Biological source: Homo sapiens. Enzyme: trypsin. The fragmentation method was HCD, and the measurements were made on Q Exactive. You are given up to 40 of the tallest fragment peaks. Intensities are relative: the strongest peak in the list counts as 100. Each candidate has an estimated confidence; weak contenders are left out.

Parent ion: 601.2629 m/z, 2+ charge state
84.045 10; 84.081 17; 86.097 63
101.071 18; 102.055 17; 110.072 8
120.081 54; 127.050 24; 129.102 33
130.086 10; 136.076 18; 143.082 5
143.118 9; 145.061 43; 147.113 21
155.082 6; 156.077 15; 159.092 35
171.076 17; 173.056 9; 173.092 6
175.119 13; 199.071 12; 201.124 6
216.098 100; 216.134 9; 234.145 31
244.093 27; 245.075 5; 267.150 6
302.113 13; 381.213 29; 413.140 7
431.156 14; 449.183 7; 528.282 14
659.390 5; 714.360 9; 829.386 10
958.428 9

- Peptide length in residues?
  Residues: 9.

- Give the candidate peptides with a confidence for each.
  (cam)-DAEDWFFSK
Estimated confidence: 85%
Next best: -

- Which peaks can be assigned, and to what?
  - a2, 216.10
- F immonium, 120.08
- a1, 145.06
- W immonium, 159.09
- y1-H2O, 129.10
- y2, 234.15
- y3, 381.21
- b2, 244.09
- y1, 147.11
- K-NH3 immonium, 84.08
- E immonium, 102.06
- y4, 528.28
- EDW internal, 431.16
- DW internal, 302.11
- y1-NH3, 130.09
- y6, 829.39
- E-H2O immonium, 84.05
- y5, 714.36
- y2-H2O, 216.13
- y7, 958.43
- b1, 173.06
- DWF internal, 449.18
- ED internal, 245.08